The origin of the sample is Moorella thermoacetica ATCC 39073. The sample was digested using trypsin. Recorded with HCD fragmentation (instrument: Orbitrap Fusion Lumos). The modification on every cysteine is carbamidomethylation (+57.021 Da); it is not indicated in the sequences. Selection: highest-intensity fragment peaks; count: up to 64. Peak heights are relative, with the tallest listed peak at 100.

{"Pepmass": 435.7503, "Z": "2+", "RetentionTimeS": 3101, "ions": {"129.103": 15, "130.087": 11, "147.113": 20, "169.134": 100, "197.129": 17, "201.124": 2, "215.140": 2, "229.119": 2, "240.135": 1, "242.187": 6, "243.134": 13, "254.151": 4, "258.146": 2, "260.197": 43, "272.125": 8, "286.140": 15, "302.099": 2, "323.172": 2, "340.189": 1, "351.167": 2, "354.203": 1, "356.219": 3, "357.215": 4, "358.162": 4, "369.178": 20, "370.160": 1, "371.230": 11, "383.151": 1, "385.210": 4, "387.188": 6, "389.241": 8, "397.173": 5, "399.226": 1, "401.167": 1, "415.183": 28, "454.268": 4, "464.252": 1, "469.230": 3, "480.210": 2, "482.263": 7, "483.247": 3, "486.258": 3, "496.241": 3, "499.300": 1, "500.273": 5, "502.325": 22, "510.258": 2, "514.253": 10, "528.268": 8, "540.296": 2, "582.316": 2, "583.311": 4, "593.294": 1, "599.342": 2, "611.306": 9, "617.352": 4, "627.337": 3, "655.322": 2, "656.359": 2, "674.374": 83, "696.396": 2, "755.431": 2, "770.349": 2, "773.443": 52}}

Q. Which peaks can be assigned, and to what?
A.
ion	m/z
y1	147.113
y2	260.197
y3	389.241
y4	502.325
y5	617.352
y6	674.374
y7	773.443
b2	197.129
b3	254.151
b4	369.178
b5	482.263
b6	611.306
y1-18	129.103
y1-17	130.087
y2-18	242.187
y3-18	371.230
y5-18	599.342
y6-18	656.359
y7-18	755.431
b4-18	351.167
b5-18	464.252
b6-18	593.294
a2	169.134
a5	454.268
a6	583.311
int DL-28	201.124
int LE-28	215.140
int DL	229.119
int LE	243.134
int VGD	272.125
int GDL	286.140
int LEL	356.219
int DLE	358.162
int VGDL	385.210
int GDLE	415.183

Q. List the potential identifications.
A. PVGDLELK
Estimated confidence: near certain

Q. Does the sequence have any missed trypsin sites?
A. No, none.

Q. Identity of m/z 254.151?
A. You are looking at b3 at m/z 254.151, which corresponds to the first 3 residues (PVG), charge 1+.

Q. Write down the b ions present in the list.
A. b2, b3, b4, b5 and b6.